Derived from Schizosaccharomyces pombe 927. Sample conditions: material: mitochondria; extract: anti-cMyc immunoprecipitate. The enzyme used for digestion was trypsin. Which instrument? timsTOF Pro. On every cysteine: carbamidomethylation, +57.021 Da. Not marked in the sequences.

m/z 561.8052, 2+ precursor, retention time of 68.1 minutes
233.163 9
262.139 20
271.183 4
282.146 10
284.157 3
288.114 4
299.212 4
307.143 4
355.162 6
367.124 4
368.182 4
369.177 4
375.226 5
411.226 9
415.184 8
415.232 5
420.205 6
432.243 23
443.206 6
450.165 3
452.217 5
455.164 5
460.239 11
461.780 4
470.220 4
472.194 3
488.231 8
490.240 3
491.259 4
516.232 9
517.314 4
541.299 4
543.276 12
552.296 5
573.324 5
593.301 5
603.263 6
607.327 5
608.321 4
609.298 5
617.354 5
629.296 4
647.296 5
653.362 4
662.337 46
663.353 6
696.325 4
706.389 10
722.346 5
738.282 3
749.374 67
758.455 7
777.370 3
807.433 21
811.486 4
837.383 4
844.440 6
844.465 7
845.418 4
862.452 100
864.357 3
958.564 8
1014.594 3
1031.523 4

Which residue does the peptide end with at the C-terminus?
Lysine (K).

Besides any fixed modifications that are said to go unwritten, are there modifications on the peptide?
Nope.

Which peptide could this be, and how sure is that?
FLISTEGLDK (0.99)

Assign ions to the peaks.
233.163 [a2]; 262.139 [y2]; 375.226 [y3]; 415.184 [EGLD internal]; 432.243 [y4]; 543.276 [y5-H2O]; 662.337 [y6]; 749.374 [y7]; 844.440 [y8-H2O]; 845.418 [y8-NH3]; 862.452 [y8]

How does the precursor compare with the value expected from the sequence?
Expected m/z 561.8057; deviation -0.9 ppm.

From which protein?
ADP-ribosylation factor guanine nucleotide-exchange factor sec71 (sec71, Q9UT02), residues 738 to 747.

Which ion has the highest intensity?
Assignment for m/z 862.452: y8, i.e. the last 8 residues (ISTEGLDK), charge 1+.

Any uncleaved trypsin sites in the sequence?
Missed cleavages: none.